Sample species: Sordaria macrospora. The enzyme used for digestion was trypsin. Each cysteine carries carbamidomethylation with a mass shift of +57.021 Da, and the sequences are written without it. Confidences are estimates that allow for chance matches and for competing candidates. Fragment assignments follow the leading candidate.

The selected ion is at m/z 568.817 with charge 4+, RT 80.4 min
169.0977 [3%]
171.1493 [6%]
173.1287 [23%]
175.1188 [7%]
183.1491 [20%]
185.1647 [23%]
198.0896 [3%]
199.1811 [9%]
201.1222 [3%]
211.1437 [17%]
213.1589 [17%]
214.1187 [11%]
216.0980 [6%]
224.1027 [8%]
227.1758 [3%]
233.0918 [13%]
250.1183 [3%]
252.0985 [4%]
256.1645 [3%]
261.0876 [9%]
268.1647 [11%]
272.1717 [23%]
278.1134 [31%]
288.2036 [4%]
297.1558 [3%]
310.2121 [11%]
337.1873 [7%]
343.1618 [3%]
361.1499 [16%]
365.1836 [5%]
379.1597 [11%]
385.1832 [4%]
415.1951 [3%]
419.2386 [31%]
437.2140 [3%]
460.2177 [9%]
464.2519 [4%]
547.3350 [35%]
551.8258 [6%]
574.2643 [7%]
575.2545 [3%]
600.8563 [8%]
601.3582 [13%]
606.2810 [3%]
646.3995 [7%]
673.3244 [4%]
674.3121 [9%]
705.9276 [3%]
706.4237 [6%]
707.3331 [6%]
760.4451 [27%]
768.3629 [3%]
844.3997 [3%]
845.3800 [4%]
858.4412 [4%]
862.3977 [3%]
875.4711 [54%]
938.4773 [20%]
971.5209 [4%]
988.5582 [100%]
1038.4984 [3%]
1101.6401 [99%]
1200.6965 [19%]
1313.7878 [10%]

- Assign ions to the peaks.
  - y1 +R, 175.1188
- y2 +P, 272.1717
- y3 +F, 419.2386
- y4 +K, 547.3350
- y5 +V, 646.3995
- y6 +N, 760.4451
- y7 +D, 875.4711
- y8 +L, 988.5582
- y9 +I, 1101.6401
- y10 +V, 1200.6965
- y10(2+), 600.8563
- y11 +L, 1313.7878
- y12(2+) +P, 705.9276
- b2 +YN, 278.1134
- b3 +T, 379.1597
- b9, 862.3977
- y7-NH3, 858.4412
- y8-NH3, 971.5209
- b2-NH3, 261.0876
- b3-H2O, 361.1499
- b4-H2O, 460.2177
- b6-H2O, 574.2643
- b7-H2O, 673.3244
- b7-NH3, 674.3121
- b9-H2O, 844.3997
- b9-NH3, 845.3800
- a2, 250.1183
- TV-CO internal, 173.1287
- PL-CO internal, 183.1491
- LV-CO internal, 185.1647
- IL-CO internal, 199.1811
- TV internal, 201.1222
- PL internal, 211.1437
- LV internal, 213.1589
- VN internal, 214.1187
- NT internal, 216.0980
- IL internal, 227.1758
- GPL internal, 268.1647
- PLV internal, 310.2121
- LDN internal, 343.1618

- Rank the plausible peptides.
  YNTVGGVNGPLVILDNVKFPR
Reliability: 0.99

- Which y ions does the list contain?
  y1, y2, y3, y4, y5, y6, y7, y8, y9, y10, y11 and y12.

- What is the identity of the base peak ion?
  The peak at m/z 988.5582 is y8: the last 8 residues (LDNVKFPR), charge 1+.

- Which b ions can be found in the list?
  b2, b3 and b9.